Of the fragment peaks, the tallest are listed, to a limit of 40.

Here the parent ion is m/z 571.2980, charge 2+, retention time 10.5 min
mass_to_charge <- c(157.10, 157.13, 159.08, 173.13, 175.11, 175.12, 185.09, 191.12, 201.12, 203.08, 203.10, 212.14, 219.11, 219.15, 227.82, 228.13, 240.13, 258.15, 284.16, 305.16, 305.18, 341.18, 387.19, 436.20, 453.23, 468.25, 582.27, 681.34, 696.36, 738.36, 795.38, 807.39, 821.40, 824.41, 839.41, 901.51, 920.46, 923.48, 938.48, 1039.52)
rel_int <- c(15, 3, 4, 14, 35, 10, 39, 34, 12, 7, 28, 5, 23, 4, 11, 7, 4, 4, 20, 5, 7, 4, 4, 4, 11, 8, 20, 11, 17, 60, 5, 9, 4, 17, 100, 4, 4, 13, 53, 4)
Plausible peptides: {"AFVQLDYSAK": 0.99}
Mass error: -0.1 ppm; Source protein: Major outer membrane protein (cmp, J9PEU7); Species: Campylobacter jejuni; Residues whose order the peaks leave open: A1-F2, L5-D6, S8-K10
Assignments: 305.18 is y3, 468.25 is y4, 696.36 is y6, 824.41 is y7, 923.48 is y8, 219.11 is b2, 201.12 is y2-NH3, 807.39 is y7-NH3, 191.12 is a2

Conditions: Proteins were proteolysed with trypsin. Acquired on Orbitrap Exploris 240.